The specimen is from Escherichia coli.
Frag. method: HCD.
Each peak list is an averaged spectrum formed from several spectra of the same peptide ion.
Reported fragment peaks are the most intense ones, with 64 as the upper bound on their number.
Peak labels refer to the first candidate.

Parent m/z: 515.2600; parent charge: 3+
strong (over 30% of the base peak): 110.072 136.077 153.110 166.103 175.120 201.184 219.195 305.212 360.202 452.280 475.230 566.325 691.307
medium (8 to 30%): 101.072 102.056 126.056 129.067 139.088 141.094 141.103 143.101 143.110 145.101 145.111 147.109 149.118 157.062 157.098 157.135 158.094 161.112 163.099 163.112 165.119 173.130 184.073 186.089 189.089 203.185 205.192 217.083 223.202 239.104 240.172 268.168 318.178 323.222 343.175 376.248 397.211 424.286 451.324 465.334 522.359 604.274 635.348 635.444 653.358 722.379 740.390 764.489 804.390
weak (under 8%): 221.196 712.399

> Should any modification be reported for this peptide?
Yes, it carries an iTRAQ 8-plex tag on the N-terminus.

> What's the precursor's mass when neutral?
Mass (neutral) 1542.758 Da, computed as (m/z − 1.00728) × 3.

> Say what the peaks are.
175.120 y1; 360.202 y3; 475.230 y4; 604.274 y5; 691.307 y6; 804.390 y7; 452.280 b1; 566.325 b2; 653.358 b3; 740.390 b4; 158.094 y1-NH3; 343.175 y3-NH3; 635.348 b3-H2O; 722.379 b4-H2O; 424.286 a1; 712.399 a4; 101.072 immonium Q; 102.056 immonium E; 305.212 tag ion

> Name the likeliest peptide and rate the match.
(itraq8)-FNSSLSEDGQR
Assignment confidence: very high, 99%
Competing matches: n/a

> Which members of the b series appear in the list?
b1, b2, b3 and b4.